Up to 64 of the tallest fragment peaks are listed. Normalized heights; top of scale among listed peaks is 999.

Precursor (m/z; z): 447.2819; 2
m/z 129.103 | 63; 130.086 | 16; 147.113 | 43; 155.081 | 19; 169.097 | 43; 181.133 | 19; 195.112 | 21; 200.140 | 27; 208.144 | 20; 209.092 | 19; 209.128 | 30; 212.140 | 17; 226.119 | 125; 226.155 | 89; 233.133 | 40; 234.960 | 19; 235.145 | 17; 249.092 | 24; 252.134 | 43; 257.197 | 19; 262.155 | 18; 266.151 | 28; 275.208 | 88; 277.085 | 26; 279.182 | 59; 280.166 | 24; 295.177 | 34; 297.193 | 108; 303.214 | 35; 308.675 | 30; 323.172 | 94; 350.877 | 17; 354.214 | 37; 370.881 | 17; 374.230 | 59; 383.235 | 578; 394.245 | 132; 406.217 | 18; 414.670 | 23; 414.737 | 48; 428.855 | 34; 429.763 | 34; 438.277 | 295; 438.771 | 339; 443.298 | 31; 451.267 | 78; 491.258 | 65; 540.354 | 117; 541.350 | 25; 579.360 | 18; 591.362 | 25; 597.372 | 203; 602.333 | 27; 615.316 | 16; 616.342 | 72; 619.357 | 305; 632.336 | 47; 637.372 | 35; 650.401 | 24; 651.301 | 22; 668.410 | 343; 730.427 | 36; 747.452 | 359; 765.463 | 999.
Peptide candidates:
- KPAGPPAKK: 0.99
Calculated mass: 892.5494 Da | Bond coverage: 7 of 8 | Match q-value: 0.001 | Organism: Mytilus galloprovincialis | Precursor neutral mass: 892.549 Da
Fragment assignments: 129.103 y1-H2O, 130.086 y1-NH3, 147.113 y1, 155.081 int(GP), 169.097 b4-NH3^2+, 195.112 int(PP), 200.140 int(AK), 208.144 b2-H2O, 209.128 b2-NH3, 226.119 int(PAG), 226.155 b2, 252.134 int(GPP), 257.197 y2-H2O, 266.151 b6-NH3^2+, 275.208 y2, 279.182 b3-H2O, 280.166 b3-NH3, 297.193 b3, 323.172 int(PAGP), 354.214 b4, 374.230 b8^2+, 383.235 y8^2+, 394.245 int(PPAK), 438.277 p-H2O^2+, 438.771 p-NH3^2+, 443.298 y4, 451.267 b5, 491.258 int(PAGPPA), 540.354 y5, 591.362 a7, 597.372 y6, 602.333 b7-NH3, 619.357 b7, 668.410 y7, 730.427 b8-NH3, 747.452 b8, 765.463 y8

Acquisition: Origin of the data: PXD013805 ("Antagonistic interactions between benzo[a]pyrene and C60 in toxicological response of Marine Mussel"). The sample was prepared from Mytilus galloprovincialis. Marine mussels were exposed for 3 days to benzo[a]pyrene, fullerene (nC60) or mixtures of benzo[a]pyrene with 1 mg/L nC60, against a DMSO vehicle control, to study the interaction of the two contaminants. Label-free shotgun proteomics of digestive gland tissue (3 pooled mussels per replicate) was used alongside DNA damage biomarkers and chemical uptake measurements. Sample details: material: digestive gland. Proteins were digested with trypsin. MS instrument: LTQ Orbitrap Velos.